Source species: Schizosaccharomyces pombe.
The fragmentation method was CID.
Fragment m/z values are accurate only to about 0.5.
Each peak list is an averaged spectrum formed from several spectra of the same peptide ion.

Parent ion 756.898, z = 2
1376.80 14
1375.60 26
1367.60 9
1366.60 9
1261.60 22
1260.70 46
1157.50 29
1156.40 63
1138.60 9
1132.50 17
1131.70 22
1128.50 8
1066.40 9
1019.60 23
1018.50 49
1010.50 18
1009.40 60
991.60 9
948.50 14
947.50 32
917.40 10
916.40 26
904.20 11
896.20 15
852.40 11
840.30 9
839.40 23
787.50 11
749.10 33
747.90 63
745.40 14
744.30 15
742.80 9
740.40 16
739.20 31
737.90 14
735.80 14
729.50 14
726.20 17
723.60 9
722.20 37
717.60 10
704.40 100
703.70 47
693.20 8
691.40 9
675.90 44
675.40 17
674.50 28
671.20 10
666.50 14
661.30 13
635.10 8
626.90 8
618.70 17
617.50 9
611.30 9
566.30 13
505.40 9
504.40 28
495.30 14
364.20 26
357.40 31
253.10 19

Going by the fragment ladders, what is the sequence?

Precursor (2+) at m/z 756.898: neutral mass 1511.781 Da.

y series, read from the C-terminus, starting from water plus a proton (19.018):
y ion 357.40: +338.38 = an unresolved gap
y ion 504.40: +147.00 = F
y ion 617.50: +113.10 = L/I
y ion 674.50: +57.00 = G
y ion 787.50: +113.00 = L/I
y ion 947.50: +160.00 = perhaps C + G (order unknown)
y ion 1018.50: +71.00 = A
y ion 1131.70: +113.20 = L/I
y ion 1260.70: +129.00 = E
y ion 1375.60: +114.90 = D
Delta (MH+ - last y): 137.19 = H

b ladder from the N-terminus, baseline proton = 1.007:
b2 253.10: +252.09 = perhaps D + H (order unknown)
b4 495.30: +242.20 = perhaps E + L/I, or K/Q + N (order unknown)
b5 566.30: +71.00 = A
b ion 726.20: +159.90 = perhaps C + G (order unknown)
b ion 839.40: +113.20 = L/I
b ion 896.20: +56.80 = G
b ion 1009.40: +113.20 = L/I
b ion 1156.40: +147.00 = F
b ion 1366.60: +210.20 = perhaps L/I + P (order unknown)
From the last b ion to the whole peptide (MH+, less water): 128.18 = K/Q

These steps get as far as HDELA[159.90]LGLF[210.20](K/Q), leaving the gaps open. I and L are not distinguished.

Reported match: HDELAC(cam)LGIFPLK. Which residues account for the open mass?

159.90 = C(cam) (calculated 160.031)
210.20 = PL (calculated 210.137)
The peptide's calculated mass is 1511.781 Da.

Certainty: almost certain
Assigned peaks:
357.40,y3
504.40,y4
617.50,y5
674.50,y6
787.50,y7
947.50,y8
1018.50,y9
1131.70,y10
1260.70,y11
1375.60,y12
253.10,b2
495.30,b4
566.30,b5
726.20,b6
839.40,b7
896.20,b8
1009.40,b9
1156.40,b10
1366.60,b12
364.20,b3-H2O
991.60,b9-H2O
1138.60,b10-H2O
747.90,prec-H2O++
505.40,y4 isotope
840.30,b7 isotope
948.50,y8 isotope
1010.50,b9 isotope
1019.60,y9 isotope
1132.50,y10 isotope
1157.50,b10 isotope
1261.60,y11 isotope
1367.60,b12 isotope